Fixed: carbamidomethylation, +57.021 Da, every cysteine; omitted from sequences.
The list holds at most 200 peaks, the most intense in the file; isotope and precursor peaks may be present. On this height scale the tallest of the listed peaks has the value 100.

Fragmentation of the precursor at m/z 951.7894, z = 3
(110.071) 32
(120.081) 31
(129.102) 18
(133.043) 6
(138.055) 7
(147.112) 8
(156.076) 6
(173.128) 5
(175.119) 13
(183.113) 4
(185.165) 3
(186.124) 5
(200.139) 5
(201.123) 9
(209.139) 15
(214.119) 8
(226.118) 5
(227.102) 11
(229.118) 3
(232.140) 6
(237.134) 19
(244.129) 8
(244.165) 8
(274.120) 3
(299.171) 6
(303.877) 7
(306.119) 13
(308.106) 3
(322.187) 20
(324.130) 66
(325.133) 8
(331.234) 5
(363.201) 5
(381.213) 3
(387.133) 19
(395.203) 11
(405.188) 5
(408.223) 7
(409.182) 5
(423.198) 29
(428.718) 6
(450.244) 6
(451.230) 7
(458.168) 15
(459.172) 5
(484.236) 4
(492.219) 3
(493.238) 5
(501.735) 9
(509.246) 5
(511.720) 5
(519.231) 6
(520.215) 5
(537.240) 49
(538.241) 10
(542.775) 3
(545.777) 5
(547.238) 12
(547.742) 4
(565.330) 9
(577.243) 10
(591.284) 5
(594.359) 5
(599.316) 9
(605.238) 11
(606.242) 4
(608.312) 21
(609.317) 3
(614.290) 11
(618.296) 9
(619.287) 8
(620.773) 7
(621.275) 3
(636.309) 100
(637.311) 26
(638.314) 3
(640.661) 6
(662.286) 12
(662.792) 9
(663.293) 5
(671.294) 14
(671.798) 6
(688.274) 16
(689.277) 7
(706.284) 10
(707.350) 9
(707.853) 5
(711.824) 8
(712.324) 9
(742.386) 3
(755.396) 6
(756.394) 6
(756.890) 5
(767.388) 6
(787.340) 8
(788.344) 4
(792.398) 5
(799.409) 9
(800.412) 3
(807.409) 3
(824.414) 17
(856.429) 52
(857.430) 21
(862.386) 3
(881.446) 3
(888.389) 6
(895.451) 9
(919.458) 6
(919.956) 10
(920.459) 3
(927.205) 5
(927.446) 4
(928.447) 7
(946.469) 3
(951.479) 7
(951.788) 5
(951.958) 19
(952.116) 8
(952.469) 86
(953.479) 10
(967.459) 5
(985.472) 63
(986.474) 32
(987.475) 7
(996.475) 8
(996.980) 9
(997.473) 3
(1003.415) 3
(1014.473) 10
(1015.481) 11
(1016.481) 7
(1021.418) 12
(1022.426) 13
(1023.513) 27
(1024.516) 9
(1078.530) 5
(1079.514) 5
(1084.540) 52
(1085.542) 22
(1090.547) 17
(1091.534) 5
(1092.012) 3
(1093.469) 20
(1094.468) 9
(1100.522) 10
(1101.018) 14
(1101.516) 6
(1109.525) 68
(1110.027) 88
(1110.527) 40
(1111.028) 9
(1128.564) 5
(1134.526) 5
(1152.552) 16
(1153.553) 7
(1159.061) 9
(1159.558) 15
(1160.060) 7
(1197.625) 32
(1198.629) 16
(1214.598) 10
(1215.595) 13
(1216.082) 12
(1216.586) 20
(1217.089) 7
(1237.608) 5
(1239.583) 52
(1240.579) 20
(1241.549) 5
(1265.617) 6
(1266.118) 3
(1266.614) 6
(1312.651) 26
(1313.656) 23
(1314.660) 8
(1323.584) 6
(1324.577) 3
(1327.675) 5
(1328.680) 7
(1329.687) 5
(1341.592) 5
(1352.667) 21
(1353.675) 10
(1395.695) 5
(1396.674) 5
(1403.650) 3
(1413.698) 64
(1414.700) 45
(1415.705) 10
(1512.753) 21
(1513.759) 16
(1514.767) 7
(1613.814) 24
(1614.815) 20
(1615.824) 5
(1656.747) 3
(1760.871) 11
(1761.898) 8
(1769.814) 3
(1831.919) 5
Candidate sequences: {"AN(+0.98)HVNVPECAFTVTDLVEGGKYEFR": "95%"}
PTMs: deamidation on N2 | Precursor mass error: +0.8 ppm | Matched intensity: 71% | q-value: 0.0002 | From protein: Titin (TTN, Q8WZ42) | Protein positions: 21250-21274 | Organism: Homo sapiens | Observed mass: 2852.346 Da | Order not shown by the fragments: A1-H3, P7-E8
Marked peaks: 175.12 = y1; 322.19 = y2; 451.23 = y3; 226.12 = y3^2; 614.29 = y4; 742.39 = y5; 799.41 = y6; 856.43 = y7; 428.72 = y7^2; 985.47 = y8; 493.24 = y8^2; 1084.54 = y9; 542.78 = y9^2; 1197.63 = y10; 599.32 = y10^2; 1312.65 = y11; 1413.70 = y12; 707.35 = y12^2; 1512.75 = y13; 1613.81 = y14; 807.41 = y14^2; 1760.87 = y15; 1831.92 = y16; 996.48 = y17^2; 1109.53 = y19^2; 1159.06 = y20^2; 1216.08 = y21^2; 1265.62 = y22^2; 324.13 = b3; 423.20 = b4; 537.24 = b5; 636.31 = b6; 1022.43 = b9; 511.72 = b9^2; 1093.47 = b10; 547.24 = b10^2; 620.77 = b11^2; 1341.59 = b12; 671.29 = b12^2; 1769.81 = b16; 967.46 = y8-H2O; 484.24 = y8-H2O^2; 1395.70 = y12-H2O; 1396.67 = y12-NH3; 1100.52 = y19-H2O^2; 306.12 = b3-H2O; 405.19 = b4-H2O; 519.23 = b5-H2O; 520.22 = b5-NH3; 618.30 = b6-H2O; 619.29 = b6-NH3; 1323.58 = b12-H2O; 662.29 = b12-H2O^2; 711.82 = b13-H2O^2; 712.32 = b13-NH3^2; 395.20 = a4; 509.25 = a5; 608.31 = a6; 951.79 = precursor^3; 173.13 = int. TV-CO; 183.11 = int. TV-H2O; 186.12 = int. GK; 201.12 = int. TV; 209.14 = int. HV-CO; 214.12 = int. VN; 227.10 = int. PE; 229.12 = int. DL; 237.13 = int. HV; 387.13 = int. PEC; 450.24 = int. HVNV; 458.17 = int. PECA; 605.24 = int. PECAF; 706.28 = int. PECAFT; 110.07 = immonium H; 120.08 = immonium F; 133.04 = immonium C(cam); 325.13 = b3 isotope; 459.17 = int. PECA isotope; 538.24 = b5 isotope; 547.74 = b10^2 isotope; 606.24 = int. PECAF isotope; 609.32 = a6 isotope; 621.28 = b11^2 isotope; 637.31 = b6 isotope; 638.31 = b6 2nd isotope; 662.79 = b12-H2O^2 isotope; 663.29 = b12-H2O^2 2nd isotope; 671.80 = b12^2 isotope; 707.85 = y12^2 isotope; 800.41 = y6 isotope; 857.43 = y7 isotope; 952.12 = precursor^3 isotope; 986.47 = y8 isotope; 987.48 = y8 2nd isotope; 996.98 = y17^2 isotope; 1085.54 = y9 isotope; 1094.47 = b10 isotope; 1101.02 = y19-H2O^2 isotope; 1101.52 = y19-H2O^2 2nd isotope; 1110.03 = y19^2 isotope; 1110.53 = y19^2 2nd isotope; 1111.03 = y19^2 3rd isotope; 1159.56 = y20^2 isotope; 1160.06 = y20^2 2nd isotope; 1198.63 = y10 isotope; 1216.59 = y21^2 isotope; 1217.09 = y21^2 2nd isotope; 1266.12 = y22^2 isotope; 1266.61 = y22^2 2nd isotope; 1313.66 = y11 isotope; 1314.66 = y11 2nd isotope; 1324.58 = b12-H2O isotope; 1414.70 = y12 isotope; 1415.71 = y12 2nd isotope; 1513.76 = y13 isotope; 1514.77 = y13 2nd isotope; 1614.82 = y14 isotope; 1615.82 = y14 2nd isotope

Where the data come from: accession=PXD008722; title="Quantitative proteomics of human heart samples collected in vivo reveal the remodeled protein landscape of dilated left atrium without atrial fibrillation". Species of origin: Homo sapiens. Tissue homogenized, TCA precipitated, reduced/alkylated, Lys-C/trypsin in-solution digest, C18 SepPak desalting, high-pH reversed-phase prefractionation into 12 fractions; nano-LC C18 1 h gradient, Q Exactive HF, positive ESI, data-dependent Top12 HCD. Sample conditions: material: right atrium biopsy; clinical group: mitral valve regurgitation; fraction: 8. Proteins were digested with trypsin. The experiment used HCD for fragmentation.